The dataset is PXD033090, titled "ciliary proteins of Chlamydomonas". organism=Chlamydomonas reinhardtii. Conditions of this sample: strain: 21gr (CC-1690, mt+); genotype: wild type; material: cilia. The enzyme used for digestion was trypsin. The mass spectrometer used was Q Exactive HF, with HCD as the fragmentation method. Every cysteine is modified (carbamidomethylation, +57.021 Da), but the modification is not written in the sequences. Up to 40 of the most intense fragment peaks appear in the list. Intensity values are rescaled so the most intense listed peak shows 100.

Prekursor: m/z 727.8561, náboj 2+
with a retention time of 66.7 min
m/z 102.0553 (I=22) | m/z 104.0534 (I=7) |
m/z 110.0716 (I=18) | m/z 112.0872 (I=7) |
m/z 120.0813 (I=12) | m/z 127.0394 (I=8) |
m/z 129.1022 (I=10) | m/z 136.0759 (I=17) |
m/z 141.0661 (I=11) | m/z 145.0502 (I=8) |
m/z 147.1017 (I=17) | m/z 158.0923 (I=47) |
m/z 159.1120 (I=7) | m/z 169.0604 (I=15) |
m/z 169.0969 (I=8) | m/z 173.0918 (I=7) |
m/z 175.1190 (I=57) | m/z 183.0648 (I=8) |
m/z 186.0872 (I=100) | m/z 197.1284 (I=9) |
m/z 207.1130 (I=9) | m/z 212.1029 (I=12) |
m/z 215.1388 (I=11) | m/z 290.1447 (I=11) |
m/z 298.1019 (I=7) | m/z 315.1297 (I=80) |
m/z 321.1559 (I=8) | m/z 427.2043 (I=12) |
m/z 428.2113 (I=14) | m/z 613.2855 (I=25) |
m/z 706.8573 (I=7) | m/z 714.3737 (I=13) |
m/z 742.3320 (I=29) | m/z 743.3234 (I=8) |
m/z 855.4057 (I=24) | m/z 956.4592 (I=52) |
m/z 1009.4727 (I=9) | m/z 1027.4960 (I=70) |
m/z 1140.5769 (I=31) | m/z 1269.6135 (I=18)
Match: NAELATIEWHDR
Match probability: 99%
Elemental formula: C63H95N19O21 | Calculated monoisotopic mass: 1453.6950 Da | Backbone bonds with an ion: 10 of 11 | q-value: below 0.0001
Peaks accounted for: 186.0872 is b2; 315.1297 is b3; 1027.4960 is y8; 175.1190 is y1; 956.4592 is y7; 158.0923 is a2; 1140.5769 is y9; 742.3320 is y5; 613.2855 is y4; 855.4057 is y6; 102.0553 is Imm-E; 110.0716 is Imm-H; 1269.6135 is y10; 169.0604 is b2-NH3; 428.2113 is b4; 427.2043 is y3; 290.1447 is y2; 215.1388 is int. TI; 1009.4727 is y8-H2O; 197.1284 is int. TI-H2O; 298.1019 is b3-NH3; 112.0872 is Imm-R-NH3; 173.0918 is int. AT